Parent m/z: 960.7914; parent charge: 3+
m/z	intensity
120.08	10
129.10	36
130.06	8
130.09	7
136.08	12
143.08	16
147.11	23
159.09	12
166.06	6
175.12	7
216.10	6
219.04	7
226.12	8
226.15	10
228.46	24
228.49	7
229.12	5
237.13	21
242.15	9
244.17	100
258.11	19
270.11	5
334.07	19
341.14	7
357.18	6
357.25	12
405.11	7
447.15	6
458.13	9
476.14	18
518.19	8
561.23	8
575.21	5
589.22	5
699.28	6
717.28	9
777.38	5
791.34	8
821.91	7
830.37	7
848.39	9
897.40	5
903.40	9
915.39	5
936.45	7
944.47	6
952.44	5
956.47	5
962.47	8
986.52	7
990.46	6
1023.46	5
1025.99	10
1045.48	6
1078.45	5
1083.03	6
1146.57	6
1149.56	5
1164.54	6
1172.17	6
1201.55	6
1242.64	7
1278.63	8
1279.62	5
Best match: AADCDLQITNAQTKEEYTDDNALIPK
Probability: 99%
Elemental formula: C121H194N32O47S
Calculated mass: 2879.3495 Da
Explained intensity: 60%
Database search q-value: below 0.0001
Observed mass: 2879.352 Da
Ions assigned: y2 at 244.17; y1-H2O at 129.10; y1 at 147.11; int DCD at 334.07; b3 at 258.11; b5 at 476.14; b2 at 143.08; imm. Y at 136.08; y3 at 357.25; y18(2+) at 1025.99; y2-H2O at 226.15; b7 at 717.28; int LQ at 242.15; b5-H2O at 458.13; a6 at 561.23; y11 at 1278.63; y9 at 986.52; b8 at 830.37; y1-NH3 at 130.09; int DC at 219.04; int ADCD at 405.11; y20(2+) at 1146.57; b7-H2O at 699.28; int DLQ at 357.18; int TN at 216.10; b10 at 1045.48; b6 at 589.22; y10 at 1149.56; int DL at 229.12

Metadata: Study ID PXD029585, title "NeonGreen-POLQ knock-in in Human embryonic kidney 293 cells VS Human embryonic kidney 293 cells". The sample analysed here came from Homo sapiens. Experimental condition: strain: HEK-293T; material: nuclear extract; extract: mNeonGreen-Trap immunoprecipitation. Proteolysis was carried out with trypsin. MS instrument: Orbitrap Exploris 480 | fragmentation: HCD.